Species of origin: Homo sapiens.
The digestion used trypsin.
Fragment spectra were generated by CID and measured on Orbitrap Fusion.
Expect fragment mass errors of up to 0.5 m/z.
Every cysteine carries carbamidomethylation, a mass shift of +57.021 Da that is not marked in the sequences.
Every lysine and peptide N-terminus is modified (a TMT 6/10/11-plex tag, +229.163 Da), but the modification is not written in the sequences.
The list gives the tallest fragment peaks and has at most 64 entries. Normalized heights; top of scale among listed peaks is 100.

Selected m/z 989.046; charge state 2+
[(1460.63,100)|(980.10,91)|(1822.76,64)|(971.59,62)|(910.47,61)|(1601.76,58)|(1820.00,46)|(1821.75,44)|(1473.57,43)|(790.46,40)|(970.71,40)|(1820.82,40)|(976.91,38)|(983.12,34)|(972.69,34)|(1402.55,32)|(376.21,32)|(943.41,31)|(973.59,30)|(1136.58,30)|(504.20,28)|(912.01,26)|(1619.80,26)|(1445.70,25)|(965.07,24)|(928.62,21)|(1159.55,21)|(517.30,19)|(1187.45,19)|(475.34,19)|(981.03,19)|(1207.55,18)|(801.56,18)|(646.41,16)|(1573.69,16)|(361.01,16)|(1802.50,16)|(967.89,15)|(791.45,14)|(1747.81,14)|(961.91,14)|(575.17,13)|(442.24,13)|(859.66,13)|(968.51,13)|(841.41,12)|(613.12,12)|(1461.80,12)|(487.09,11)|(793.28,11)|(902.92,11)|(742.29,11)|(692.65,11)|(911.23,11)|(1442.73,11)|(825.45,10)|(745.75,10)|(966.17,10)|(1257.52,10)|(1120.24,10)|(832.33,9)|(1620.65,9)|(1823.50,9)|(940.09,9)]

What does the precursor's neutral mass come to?
It comes to 1976.077 Da, via (m/z − 1.00728) × 2.

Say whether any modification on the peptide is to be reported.
No, there is none to report.

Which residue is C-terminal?
Lysine, symbol K.

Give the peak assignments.
b1 (361.01) | y1 (376.21) | y2 (504.20) | b2 (517.30) | y3 (575.17) | a5 (742.29) | y5 (790.46) | y5 13C (791.45) | b13(2+) (801.56) | b6 (841.41) | prec-H2O(2+) (980.10) | y8 (1136.58) | a9 (1159.55) | b9 (1187.45) | y9 (1207.55) | b10-NH3 (1257.52) | b11 (1402.55) | y12-H2O (1442.73) | a12 (1445.70) | y12 (1460.63) | y12 13C (1461.80) | b12 (1473.57) | b13 (1601.76)

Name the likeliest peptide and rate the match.
MRPGVACSVSQAQK
Assignment confidence: 99%
Other candidates: none

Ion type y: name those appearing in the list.
y1, y2, y3, y5, y8, y9 and y12.

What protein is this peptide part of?
Large ribosomal subunit protein uL6 (RPL9, P32969), residues 128 to 141.